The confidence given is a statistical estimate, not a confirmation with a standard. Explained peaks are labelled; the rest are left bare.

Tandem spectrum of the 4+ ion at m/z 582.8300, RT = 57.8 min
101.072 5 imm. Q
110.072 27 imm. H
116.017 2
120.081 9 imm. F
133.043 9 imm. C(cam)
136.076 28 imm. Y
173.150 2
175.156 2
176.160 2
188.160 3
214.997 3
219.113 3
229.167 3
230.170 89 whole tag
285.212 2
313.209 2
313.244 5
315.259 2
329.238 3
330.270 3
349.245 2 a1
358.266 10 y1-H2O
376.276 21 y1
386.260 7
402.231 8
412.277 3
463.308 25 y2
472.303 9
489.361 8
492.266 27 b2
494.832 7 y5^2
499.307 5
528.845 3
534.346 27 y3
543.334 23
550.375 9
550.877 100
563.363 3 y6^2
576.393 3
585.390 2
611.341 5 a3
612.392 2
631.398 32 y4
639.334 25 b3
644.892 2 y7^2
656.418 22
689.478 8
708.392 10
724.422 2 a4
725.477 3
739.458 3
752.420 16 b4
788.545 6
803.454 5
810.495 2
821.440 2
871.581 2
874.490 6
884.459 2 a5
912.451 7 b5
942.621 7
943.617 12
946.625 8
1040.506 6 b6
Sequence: [+229.1629]-FDFLC[+57.0215]QYHK[+229.1629]PASK[+229.1629] (99%)
Calculated monoisotopic mass: 2327.2705 Da; Share of listed intensity explained: 55%; Backbone bonds with an ion: 11 of 12; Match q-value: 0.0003; From protein: Obg-like ATPase 1 (Ola1, Q9CZ30); Location: 71-83; Observed mass: 2327.291 Da

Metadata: Taxonomy: Mus musculus. Recorded for this sample: material: skeletal muscle. The peptides result from digestion with trypsin. What were the spectra measured on? Q Exactive HF.